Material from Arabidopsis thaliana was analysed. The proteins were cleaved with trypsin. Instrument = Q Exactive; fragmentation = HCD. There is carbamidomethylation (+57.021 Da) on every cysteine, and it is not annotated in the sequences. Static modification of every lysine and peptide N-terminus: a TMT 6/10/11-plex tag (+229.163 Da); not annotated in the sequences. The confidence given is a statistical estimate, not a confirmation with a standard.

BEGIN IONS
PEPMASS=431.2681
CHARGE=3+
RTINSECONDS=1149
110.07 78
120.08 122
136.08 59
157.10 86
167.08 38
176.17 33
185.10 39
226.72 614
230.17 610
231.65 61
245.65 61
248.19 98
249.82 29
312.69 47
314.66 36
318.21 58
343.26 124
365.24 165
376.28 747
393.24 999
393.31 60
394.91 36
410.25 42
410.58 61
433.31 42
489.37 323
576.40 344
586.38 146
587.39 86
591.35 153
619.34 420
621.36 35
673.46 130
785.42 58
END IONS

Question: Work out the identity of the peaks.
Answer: {"y1 +K": 376.28, "y2 +L": 489.37, "y3 +S": 576.40, "y4 +P": 673.46, "b1 +Y": 393.24, "b3 +PE": 619.34, "b5-H2O": 785.42, "a1": 365.24, "a3": 591.35, "int(PS-CO)": 157.10, "int(PS-H2O)": 167.08, "int(PS)": 185.10, "imm. Y": 136.08, "intact tag": 230.17}

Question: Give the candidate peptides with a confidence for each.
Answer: YPEPSLK (95%)

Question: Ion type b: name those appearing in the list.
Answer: b1 and b3.